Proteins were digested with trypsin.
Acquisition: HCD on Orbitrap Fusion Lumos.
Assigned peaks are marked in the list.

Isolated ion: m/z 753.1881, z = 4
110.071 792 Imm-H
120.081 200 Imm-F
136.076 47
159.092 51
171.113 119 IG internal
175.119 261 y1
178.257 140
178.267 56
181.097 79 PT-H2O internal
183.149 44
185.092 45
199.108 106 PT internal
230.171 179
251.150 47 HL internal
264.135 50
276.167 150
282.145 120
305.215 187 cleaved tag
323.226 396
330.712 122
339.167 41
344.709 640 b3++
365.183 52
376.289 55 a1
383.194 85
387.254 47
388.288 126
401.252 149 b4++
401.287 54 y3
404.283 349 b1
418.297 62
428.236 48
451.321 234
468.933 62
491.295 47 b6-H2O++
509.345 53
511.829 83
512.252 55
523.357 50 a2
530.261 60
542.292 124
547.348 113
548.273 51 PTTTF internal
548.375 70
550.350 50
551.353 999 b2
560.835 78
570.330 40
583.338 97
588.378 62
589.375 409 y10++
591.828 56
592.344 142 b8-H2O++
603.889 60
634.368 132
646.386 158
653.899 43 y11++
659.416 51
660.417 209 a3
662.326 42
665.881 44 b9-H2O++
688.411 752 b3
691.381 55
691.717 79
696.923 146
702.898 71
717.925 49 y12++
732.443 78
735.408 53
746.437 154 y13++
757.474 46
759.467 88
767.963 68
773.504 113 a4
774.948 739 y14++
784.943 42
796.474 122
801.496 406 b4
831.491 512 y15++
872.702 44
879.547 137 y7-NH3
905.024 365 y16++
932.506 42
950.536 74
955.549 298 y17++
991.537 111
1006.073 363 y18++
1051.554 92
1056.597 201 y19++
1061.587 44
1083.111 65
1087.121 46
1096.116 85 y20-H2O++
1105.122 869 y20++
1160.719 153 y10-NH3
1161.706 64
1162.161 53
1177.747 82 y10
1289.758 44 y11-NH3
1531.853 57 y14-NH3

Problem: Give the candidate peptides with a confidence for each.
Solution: (+304.21)-VFHLPTTTFIGGQEPALPLREIIR, probability 99%